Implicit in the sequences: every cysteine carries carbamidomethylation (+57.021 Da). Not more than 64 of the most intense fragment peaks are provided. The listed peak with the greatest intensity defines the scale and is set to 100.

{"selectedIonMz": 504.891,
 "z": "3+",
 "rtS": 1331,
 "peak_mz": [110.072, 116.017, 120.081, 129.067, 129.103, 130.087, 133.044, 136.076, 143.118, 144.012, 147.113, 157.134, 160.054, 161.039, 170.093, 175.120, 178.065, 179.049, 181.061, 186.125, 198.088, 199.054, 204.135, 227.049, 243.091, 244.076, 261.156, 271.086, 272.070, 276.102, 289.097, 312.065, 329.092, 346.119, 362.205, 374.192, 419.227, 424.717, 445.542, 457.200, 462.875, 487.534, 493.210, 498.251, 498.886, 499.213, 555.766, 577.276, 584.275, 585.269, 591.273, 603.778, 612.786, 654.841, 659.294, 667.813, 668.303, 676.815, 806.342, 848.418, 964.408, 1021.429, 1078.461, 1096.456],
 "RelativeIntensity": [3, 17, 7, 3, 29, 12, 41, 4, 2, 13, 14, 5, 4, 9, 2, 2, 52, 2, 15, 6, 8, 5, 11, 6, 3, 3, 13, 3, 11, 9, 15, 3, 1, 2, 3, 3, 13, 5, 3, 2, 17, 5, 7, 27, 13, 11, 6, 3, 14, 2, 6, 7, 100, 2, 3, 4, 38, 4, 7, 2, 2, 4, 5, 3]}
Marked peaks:
147.113: y1
204.135: y2
261.156: y3
362.205: y4
419.227: y5
591.273: y7
374.192: y8++
848.418: y9
424.717: y9++
498.251: y10++
555.766: y11++
584.275: y12++
612.786: y13++
676.815: y14++
289.097: b2
346.119: b3
129.103: y1-H2O
130.087: y1-NH3
186.125: y2-H2O
603.778: y13-H2O++
667.813: y14-H2O++
668.303: y14-NH3++
271.086: b2-H2O
272.070: b2-NH3
329.092: b3-NH3
133.044: a1
498.886: precursor-H2O+++
499.213: precursor-NH3+++
120.081: imm(F)
Call: CQGGDFTRGDGTGGK [very high]
Mods: only the fixed ones; Calculated mass: 1511.6423 Da; Matched intensity: 64%; Taxon: Nematostella vectensis; Specificity: one end was not made by the enzyme; Order not fixed by the main ion series: G9-D10

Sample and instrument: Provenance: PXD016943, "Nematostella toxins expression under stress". The analysed material came from Nematostella vectensis. Recorded for this sample: material: whole polyps (3 females pooled); strain: North Carolina population; treatment: control (20 °C, normal conditions). Digested with trypsin. Peptides were fragmented with HCD and the spectra were recorded on Q Exactive.